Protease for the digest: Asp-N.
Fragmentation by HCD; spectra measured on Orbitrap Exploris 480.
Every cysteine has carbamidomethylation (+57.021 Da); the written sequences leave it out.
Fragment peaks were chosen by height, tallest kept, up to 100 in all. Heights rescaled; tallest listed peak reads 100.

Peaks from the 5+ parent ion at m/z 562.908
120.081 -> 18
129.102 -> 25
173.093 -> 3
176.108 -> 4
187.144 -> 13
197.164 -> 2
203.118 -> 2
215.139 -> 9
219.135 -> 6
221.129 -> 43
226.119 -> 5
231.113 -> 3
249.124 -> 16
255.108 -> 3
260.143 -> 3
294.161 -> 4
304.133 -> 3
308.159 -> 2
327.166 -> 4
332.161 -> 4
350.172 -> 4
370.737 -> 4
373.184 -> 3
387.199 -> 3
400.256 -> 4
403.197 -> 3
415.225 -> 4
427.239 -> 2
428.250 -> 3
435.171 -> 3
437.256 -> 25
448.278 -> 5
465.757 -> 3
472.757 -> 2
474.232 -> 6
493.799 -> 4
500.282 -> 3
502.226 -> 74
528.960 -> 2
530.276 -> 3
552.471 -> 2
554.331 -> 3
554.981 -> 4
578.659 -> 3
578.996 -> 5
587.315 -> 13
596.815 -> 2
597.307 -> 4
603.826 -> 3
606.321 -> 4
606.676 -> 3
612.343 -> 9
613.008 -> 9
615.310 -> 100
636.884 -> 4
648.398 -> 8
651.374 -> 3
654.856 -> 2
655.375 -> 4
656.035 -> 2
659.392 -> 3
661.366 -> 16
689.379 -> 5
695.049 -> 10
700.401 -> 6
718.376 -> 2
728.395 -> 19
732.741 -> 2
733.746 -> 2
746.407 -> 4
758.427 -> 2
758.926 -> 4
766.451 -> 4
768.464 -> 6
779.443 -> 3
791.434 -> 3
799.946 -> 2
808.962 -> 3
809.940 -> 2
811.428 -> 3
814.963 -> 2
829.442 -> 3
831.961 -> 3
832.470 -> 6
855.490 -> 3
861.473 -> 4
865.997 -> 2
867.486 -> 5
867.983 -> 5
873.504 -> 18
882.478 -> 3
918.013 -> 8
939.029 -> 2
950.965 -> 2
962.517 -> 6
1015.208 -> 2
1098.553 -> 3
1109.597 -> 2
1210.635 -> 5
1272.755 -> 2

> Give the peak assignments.
| m/z | ion |
|---|---|
| 219.135 | y2 +LS |
| 448.278 | y4 +KT |
| 648.398 | y6 +TV |
| 873.504 | y8 +PQ |
| 437.256 | y8^2 |
| 493.799 | y9^2 +L |
| 1272.755 | y12 +SAK |
| 636.884 | y12^2 |
| 766.451 | y14^2 +MK |
| 831.961 | y15^2 +M |
| 554.981 | y15^3 |
| 867.486 | y16^2 +A |
| 578.659 | y16^3 |
| 918.013 | y17^2 +T |
| 612.343 | y17^3 |
| 661.366 | y18^3 +F |
| 695.049 | y19^3 +T |
| 732.741 | y20^3 +I |
| 373.184 | b3 +DRT |
| 502.226 | b4 +E |
| 615.310 | b5 +I |
| 308.159 | b5^2 |
| 728.395 | b6 +I |
| 829.442 | b7 +T |
| 415.225 | b7^2 |
| 855.490 | y8-H2O |
| 428.250 | y8-H2O^2 |
| 255.108 | b2-NH3 |
| 811.428 | b7-H2O |
| 530.276 | b9-H2O^2 |
| 474.232 | a4 |
| 587.315 | a5 |
| 700.401 | a6 |
| 173.093 | int TA |
| 187.144 | int IT-CO |
| 215.139 | int IT |
| 221.129 | int TF-CO |
| 226.119 | int PQ |
| 231.113 | int TF-H2O |
| 249.124 | int TF |
| 260.143 | int MK |
| 304.133 | int TAM |
| 327.166 | int PQT |
| 332.161 | int TFT-H2O |
| 350.172 | int TFT |
| 387.199 | int RTE |
| 400.256 | int SAKL |
| 435.171 | int TAMM |
| 500.282 | int RTEI |
| 554.331 | int PQTVK |
| 655.375 | int PQTVKT |
| 120.081 | F immonium |
| 578.996 | y16^3 isotope |
| 832.470 | y15^2 isotope |
| 867.983 | y16^2 isotope |

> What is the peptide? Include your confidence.
DRTEIITFTAMMKSAKLPQTVKTLS (99%)

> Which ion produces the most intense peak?
The peak at m/z 615.310 is b5: the first 5 residues (DRTEI), charge 1+.

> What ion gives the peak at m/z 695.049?
The identity of the m/z 695.049 peak is y19^3: the last 19 residues (TFTAMMKSAKLPQTVKTLS), charge 3+.

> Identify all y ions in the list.
y2, y4, y6, y8, y9, y12, y14, y15, y16, y17, y18, y19 and y20.